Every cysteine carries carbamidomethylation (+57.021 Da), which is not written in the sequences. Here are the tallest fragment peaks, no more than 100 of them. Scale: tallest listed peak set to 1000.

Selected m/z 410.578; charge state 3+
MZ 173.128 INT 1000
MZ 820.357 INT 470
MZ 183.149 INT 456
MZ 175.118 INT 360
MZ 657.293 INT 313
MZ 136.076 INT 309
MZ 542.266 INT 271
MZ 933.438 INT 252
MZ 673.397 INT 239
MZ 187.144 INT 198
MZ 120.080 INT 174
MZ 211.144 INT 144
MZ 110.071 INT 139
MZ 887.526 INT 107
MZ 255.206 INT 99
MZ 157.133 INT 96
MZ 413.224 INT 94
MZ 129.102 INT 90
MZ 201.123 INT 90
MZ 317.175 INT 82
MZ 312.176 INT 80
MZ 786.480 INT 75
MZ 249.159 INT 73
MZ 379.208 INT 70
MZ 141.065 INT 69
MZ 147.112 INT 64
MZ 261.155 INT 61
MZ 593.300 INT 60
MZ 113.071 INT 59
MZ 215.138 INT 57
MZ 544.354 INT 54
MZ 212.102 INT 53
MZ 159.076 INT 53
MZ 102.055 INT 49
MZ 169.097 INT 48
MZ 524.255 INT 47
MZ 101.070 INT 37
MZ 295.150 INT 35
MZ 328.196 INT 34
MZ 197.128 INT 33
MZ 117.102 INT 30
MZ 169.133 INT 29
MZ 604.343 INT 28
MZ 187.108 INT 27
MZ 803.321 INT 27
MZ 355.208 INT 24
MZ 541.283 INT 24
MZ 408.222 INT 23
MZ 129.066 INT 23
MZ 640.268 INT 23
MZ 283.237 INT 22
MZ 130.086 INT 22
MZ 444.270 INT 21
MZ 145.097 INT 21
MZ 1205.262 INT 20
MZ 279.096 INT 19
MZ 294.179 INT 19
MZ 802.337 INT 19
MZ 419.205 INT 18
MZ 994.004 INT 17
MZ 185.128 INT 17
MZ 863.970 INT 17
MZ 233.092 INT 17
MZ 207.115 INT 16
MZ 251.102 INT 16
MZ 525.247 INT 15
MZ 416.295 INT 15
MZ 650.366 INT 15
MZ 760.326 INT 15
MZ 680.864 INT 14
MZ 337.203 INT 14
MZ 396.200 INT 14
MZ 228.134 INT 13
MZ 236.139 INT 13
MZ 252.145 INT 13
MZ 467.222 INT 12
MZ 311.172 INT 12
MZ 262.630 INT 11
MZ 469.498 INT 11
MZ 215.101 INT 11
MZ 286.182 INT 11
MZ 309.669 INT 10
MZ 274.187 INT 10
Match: GTALTIEQIKR
Probability: 99%
Intensity explained: 17%; Backbone bonds with an ion: 7 of 10; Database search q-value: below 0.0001
Labelled peaks: {"y(1)": 175.118, "y(5)": 673.397, "y(7)": 887.526, "y(6)": 786.480, "b(2)-18": 141.065, "y(4)": 544.354, "b(3)-18": 212.102, "b(2)": 159.076, "imm E": 102.055, "imm Q": 101.070, "y(5)-18(2+)": 328.196, "y(7)(2+)": 444.270, "y(3)": 416.295, "y(5)(2+)": 337.203}

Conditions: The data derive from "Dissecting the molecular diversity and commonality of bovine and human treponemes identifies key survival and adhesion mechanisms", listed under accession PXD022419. Sample conditions: material: cell pellet. The peptides come from proteins digested with trypsin. For these measurements the instrument was Q Exactive.